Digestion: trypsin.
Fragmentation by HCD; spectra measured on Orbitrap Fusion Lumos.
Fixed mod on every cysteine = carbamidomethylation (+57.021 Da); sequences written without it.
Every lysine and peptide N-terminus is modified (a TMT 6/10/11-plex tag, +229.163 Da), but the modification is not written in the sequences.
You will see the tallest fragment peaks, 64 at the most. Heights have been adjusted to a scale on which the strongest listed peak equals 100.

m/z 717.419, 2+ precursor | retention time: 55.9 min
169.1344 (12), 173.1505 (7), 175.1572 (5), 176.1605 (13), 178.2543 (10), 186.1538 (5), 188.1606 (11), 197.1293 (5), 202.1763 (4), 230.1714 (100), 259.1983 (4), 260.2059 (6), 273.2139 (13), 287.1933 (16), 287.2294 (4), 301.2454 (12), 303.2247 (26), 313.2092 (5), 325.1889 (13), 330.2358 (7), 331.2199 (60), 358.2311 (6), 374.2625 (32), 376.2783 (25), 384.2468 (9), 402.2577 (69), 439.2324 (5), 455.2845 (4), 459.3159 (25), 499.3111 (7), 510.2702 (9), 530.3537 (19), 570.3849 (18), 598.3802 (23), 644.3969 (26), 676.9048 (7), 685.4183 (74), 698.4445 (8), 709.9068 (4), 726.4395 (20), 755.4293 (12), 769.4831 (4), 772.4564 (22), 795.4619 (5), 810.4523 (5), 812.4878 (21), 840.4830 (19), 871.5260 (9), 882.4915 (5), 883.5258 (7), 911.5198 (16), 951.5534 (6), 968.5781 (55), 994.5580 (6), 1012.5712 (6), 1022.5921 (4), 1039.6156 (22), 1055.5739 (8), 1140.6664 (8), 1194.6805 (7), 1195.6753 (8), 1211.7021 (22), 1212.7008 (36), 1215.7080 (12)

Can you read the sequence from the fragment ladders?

The precursor sits at m/z 717.419 with charge 2+, so the neutral mass is 1432.823 Da.

b series (read from the N-terminus; start 1.007, a proton):
b1 331.2199: +330.2126 = T with the terminal +229.16
b2 402.2577: +71.0378 = A
b3 499.3111: +97.0534 = P
b4 598.3802: +99.0691 = V
b5 726.4395: +128.0593 = Q
b6 840.4830: +114.0435 = N
b7 911.5198: +71.0368 = A
End of the b ladder to MH+ - H2O: 504.30 = tentatively K(+229.16) + M(+15.99), order unknown

That gives TAPVQNA[gap 504.30]; these steps do not settle the rest.

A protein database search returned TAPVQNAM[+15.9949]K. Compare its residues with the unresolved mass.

504.30 Da is M[+15.9949]K[+229.1629], whose residues add up to 504.293.
Peptide mass: 1432.811 Da (calculated).

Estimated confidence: 0.99
Fragment matches:
y1 +K	376.28
b1 +T	331.22
b2 +A	402.26
b3 +P	499.31
b4 +V	598.38
b5 +Q	726.44
b6 +N	840.48
b7 +A	911.52
y2-64	459.32
y3-64	530.35
y4-64	644.40
y5-64	772.46
y6-64	871.53
y7-64	968.58
y8-64	1039.62
b2-18	384.25
b8-64	994.56
a1	303.22
a2	374.26
a4	570.38
a5	698.44
a6	812.49
a7	883.53
precursor-64^2+	685.42
PVQ internal	325.19
PVQN internal	439.23
PVQNA internal	510.27
whole tag	230.17